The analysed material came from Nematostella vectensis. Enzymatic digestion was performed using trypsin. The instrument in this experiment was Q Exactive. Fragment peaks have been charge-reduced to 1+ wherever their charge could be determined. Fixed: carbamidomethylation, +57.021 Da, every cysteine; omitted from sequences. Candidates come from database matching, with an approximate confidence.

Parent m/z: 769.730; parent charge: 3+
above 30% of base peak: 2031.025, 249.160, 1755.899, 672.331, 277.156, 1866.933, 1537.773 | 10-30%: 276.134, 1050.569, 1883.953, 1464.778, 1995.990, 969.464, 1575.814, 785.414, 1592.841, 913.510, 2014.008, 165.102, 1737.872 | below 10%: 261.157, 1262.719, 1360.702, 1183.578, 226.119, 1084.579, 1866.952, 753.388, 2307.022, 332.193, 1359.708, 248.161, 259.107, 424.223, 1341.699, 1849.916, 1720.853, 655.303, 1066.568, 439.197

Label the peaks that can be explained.
y17 = 2031.025, a2 = 249.160, y15 = 1755.899, y6 = 672.331, b2 = 277.156, y16-NH3 = 1866.933, internal FQ = 276.134, y9 = 1050.569, y16 = 1883.953, y13 = 1464.778, y14-NH3 = 1575.814, y7 = 785.414, y14 = 1592.841, y8 = 913.510, y17-NH3 = 2014.008, y2 = 261.157, y11 = 1262.719, y3 = 332.193, b3 = 424.223, y6-NH3 = 655.303, internal FQY = 439.197

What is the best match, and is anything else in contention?
- YIFQYQSDVIHKIPNEANK - 0.99

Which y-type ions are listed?
y2, y3, y6, y7, y8, y9, y11, y13, y14, y15, y16 and y17.

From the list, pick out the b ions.
b2 and b3.

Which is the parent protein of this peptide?
Vitellogenin (NEMVEDRAFT_v1g205229, A7S177), residues 22 to 40.